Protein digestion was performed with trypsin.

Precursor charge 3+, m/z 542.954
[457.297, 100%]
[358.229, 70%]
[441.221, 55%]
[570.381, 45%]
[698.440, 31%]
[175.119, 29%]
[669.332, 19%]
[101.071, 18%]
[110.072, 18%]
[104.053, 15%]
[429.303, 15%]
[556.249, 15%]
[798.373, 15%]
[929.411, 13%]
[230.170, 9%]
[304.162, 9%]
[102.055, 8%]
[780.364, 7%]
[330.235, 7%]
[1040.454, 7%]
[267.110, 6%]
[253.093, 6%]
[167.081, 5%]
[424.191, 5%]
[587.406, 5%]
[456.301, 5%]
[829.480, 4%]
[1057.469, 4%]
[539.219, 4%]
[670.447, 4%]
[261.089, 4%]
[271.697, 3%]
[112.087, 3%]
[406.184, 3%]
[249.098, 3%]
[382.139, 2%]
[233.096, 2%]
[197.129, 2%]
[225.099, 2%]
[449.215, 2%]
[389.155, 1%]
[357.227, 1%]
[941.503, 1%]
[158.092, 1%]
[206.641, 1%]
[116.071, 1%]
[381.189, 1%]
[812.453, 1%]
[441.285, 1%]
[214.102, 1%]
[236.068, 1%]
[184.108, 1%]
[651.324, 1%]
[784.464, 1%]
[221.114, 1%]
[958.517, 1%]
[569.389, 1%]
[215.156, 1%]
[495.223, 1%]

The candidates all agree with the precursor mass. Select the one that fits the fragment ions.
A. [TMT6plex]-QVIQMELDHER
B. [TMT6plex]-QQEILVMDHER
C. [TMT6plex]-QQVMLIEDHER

A ([TMT6plex]-QVIQMELDHER). How many b and y ions match? 15 for A, 6 for B and 8 for C.

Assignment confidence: confident
Ions assigned: 101.071 imm. Q | 102.055 imm. E | 104.053 imm. M | 110.072 imm. H | 112.087 imm. R-NH3 | 158.092 y1-NH3 | 175.119 y1 | 221.114 y3^2 | 225.099 int DH-CO | 230.170 tag ion | 233.096 int ME-CO | 249.098 int HE-H2O | 253.093 int DH | 261.089 int ME | 267.110 int HE | 304.162 y2 | 330.235 a1 | 358.229 b1 | 424.191 y3-NH3 | 429.303 a2 | 441.221 y3 | 457.297 b2 | 495.223 int ELDH | 539.219 y4-NH3 | 556.249 y4 | 570.381 b3 | 651.324 y5-H2O | 669.332 y5 | 670.447 a4 | 698.440 b4 | 780.364 y6-H2O | 798.373 y6 | 812.453 b5-NH3 | 829.480 b5 | 929.411 y7 | 941.503 b6-NH3 | 958.517 b6 | 1040.454 y8-NH3 | 1057.469 y8